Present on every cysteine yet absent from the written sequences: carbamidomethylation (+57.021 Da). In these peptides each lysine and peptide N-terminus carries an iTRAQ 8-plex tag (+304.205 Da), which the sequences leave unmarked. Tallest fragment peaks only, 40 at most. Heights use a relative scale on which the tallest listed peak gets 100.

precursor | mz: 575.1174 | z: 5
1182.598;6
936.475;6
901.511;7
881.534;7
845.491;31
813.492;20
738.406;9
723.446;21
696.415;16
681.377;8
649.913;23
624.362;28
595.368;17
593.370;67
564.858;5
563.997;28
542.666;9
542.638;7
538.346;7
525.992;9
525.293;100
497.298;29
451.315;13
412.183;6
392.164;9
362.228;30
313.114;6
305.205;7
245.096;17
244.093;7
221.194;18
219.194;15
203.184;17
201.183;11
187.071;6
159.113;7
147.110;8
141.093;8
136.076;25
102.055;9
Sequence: GYVGGESVEPM[+15.9949]FIGKTGSK, 80%; alternatively GYVGGESVEP[+15.9949]MFIGKTGSK, 15%
The peaks do not settle the modification site.
Measured neutral mass: 2870.551 Da
Marked peaks, taking the likeliest candidate:
102.055 imm E
136.076 imm Y
187.071 GE internal
244.093 GGE internal
245.096 PM[+15.9949] internal
362.228 b1
392.164 PM[+15.9949]F internal
451.315 y1
497.298 a2
525.293 b2
538.346 y2
563.997 y10+++
564.858 y5++
593.370 y6++
595.368 y3
624.362 b3
649.913 y7++
681.377 b4
696.415 y4
723.446 y8++
738.406 b5
813.492 y10-CH4SO++
845.491 y10++
936.475 b7-H2O
1182.598 b9

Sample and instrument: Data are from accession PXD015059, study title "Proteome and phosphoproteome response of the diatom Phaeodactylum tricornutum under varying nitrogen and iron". The sample was taken from Phaeodactylum tricornutum. Recorded for this sample: material: cells; fraction: fraction 1. Instrument for these spectra: LTQ Orbitrap Velos.